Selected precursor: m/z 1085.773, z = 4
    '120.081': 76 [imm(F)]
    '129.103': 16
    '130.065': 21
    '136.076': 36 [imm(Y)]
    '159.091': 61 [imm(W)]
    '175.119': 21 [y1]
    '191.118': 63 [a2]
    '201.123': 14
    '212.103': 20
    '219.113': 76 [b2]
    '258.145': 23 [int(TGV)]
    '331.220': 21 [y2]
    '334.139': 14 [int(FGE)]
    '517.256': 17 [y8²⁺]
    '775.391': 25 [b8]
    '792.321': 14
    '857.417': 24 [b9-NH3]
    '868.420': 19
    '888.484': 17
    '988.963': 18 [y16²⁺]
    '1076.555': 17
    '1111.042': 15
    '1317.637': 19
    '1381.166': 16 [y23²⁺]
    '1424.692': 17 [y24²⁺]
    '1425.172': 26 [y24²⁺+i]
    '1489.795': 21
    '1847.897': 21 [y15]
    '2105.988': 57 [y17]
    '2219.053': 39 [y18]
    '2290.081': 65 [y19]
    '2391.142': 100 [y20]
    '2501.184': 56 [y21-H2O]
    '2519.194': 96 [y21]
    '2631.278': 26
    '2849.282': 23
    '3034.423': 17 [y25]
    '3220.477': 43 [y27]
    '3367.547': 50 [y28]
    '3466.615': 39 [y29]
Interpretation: AFINGNTGVVFGEWSEIQTAIEENQSKIEDYVVEN[Ammonia-loss]DRR
Probability correct: 30%

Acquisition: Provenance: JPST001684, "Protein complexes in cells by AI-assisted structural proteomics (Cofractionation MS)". Species sampled: Bacillus subtilis subsp. subtilis str. 168. B. subtilis 168 cells crosslinked in cell with DSSO or untreated, lysed, native size-exclusion co-fractionation, trypsin digestion, C18 cleanup; label-free LC-MS/MS on Q Exactive HF with Ultimate 3000, 90 min gradient; MaxQuant peak lists. Sample details: strain: 168. Cleaved with trypsin.